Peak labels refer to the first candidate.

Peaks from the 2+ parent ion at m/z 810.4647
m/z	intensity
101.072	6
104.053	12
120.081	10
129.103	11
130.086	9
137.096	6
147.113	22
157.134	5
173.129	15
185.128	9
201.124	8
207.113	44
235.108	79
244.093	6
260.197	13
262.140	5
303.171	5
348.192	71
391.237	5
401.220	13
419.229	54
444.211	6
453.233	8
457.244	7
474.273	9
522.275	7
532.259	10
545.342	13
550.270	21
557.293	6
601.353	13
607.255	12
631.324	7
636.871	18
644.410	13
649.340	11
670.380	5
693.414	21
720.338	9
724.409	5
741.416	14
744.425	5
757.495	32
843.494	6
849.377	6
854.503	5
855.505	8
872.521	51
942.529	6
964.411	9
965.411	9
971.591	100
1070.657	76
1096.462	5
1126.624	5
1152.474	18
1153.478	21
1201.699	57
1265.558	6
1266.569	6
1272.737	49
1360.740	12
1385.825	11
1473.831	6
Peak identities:
971.591 y8
235.108 b2
1070.657 y9
348.192 b3
1201.699 y10
419.229 b4
872.521 y7
1272.737 y11
207.113 a2
757.495 y6
147.113 y1
693.414 y12++
550.270 b5
636.871 y11++
260.197 y2
401.220 b4-H2O
644.410 y5
545.342 y4
601.353 y10++
1360.740 b12
104.053 M immonium
649.340 b6
1385.825 y12
129.103 y1-H2O
120.081 F immonium
532.259 b5-H2O
130.086 y1-NH3
185.128 internal LA
631.324 b6-H2O
522.275 a5
157.134 internal LA-CO
854.503 y7-H2O
391.237 a4
Best hit: SFLAMVVDIVRELK
Confidence: very high, 99%
Modified residues: none | Elemental formula: C74H126N18O20S | Bonds covered: 11 of 13 | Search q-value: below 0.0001 | Protein match: Pyridoxal kinase (Pdxk, Q8K183) | Residues: 89-102 | Order not fixed by the main ion series: S1-F2, R11-E12

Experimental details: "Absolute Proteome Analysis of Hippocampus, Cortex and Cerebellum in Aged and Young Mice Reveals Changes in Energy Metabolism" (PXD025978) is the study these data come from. The sample is from Mus musculus. Conditions of this sample: strain: C57BL/10J; extract: SDS lysate, MED FASP LysC and trypsin digest. Digest: trypsin. Instrument and fragmentation method: Q Exactive HF, HCD.